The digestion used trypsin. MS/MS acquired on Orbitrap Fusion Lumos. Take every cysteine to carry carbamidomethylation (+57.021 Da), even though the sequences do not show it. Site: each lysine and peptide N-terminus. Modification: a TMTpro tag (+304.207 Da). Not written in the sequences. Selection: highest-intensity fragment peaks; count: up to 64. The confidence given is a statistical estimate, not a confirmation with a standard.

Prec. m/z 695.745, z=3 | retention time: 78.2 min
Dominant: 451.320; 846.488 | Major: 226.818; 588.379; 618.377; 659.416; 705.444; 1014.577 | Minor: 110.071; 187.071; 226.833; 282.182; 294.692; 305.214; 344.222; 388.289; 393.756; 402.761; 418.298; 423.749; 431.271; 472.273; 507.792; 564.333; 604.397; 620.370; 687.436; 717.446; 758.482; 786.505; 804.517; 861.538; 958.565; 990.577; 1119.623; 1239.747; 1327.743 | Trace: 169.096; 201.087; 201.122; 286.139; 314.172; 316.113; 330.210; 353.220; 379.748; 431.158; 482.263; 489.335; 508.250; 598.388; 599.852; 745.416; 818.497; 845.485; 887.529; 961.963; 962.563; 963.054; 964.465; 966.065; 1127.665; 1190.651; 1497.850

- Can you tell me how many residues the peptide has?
  It contains 14 residues.

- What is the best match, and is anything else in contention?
  1) LAEVEPALAEVAHK (confidence 0.99)

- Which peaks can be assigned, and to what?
  451.320  y1 +K
588.379  y2 +H
294.692  y2 2+
659.416  y3 +A
330.210  y3 2+
758.482  y4 +V
379.748  y4 2+
887.529  y5 +E
958.565  y6 +A
1239.747  y9 +PAL
620.370  y9 2+
418.298  b1 +L
489.335  b2 +A
618.377  b3 +E
717.446  b4 +V
846.488  b5 +E
1014.577  b7 +PA
1127.665  b8 +L
1327.743  b10 +AE
1497.850  b12 +VA
818.497  a5
169.096  int PA
201.087  int AE
282.182  int PAL
314.172  int LAE
353.220  int PALA
482.263  int PALAE
110.071  imm H
305.214  tag ion

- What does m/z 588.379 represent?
  Ion y2 is the peak at m/z 588.379: the last 2 residues (HK), charge 1+.